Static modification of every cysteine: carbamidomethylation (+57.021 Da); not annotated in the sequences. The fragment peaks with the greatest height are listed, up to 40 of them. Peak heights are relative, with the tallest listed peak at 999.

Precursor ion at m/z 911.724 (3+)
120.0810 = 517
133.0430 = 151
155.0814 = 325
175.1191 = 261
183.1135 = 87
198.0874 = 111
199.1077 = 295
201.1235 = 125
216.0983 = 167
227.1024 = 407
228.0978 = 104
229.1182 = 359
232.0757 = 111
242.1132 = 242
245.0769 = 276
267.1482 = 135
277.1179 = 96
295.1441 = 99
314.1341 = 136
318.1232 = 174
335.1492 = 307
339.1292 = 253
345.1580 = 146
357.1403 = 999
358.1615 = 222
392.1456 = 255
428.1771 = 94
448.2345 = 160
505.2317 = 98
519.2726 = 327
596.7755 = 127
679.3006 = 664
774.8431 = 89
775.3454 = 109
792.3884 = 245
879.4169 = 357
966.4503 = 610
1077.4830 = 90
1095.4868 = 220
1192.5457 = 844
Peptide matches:
1) LDEFFSQSCAPGSDPESSLCALCR: very high, 99%
Mods: only the fixed ones
Formula: C113H173N31O42S3
Monoisotopic mass: 2732.1517 Da
Intensity explained: 95%
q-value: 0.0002
Observed mass: 2732.150 Da
Order taken from the database: L1-D2, F5-A10, P11-D14
Ion assignments: 120.0810 is immonium F, 133.0430 is immonium C(cam), 155.0814 is int PG, 175.1191 is y1, 198.0874 is int SQ-H2O, 199.1077 is int PE-CO, 201.1235 is a2, 216.0983 is int SQ, 227.1024 is int PE, 229.1182 is b2, 232.0757 is int CA, 242.1132 is int PGS, 245.0769 is int DE, 267.1482 is int FF-CO, 277.1179 is int EF, 295.1441 is int FF, 314.1341 is int PES, 318.1232 is y2-NH3, 335.1492 is y2, 345.1580 is int LCA, 357.1403 is int PGSD, 358.1615 is b3, 392.1456 is int DEF, 448.2345 is y3, 505.2317 is b4, 519.2726 is y4, 596.7755 is y10++, 679.3006 is y5, 774.8431 is y14++, 775.3454 is y14++ M+1, 792.3884 is y6, 879.4169 is y7, 966.4503 is y8, 1077.4830 is y9-H2O, 1095.4868 is y9, 1192.5457 is y10

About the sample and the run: Digest: trypsin. Fragment spectra were generated by HCD and measured on Q Exactive.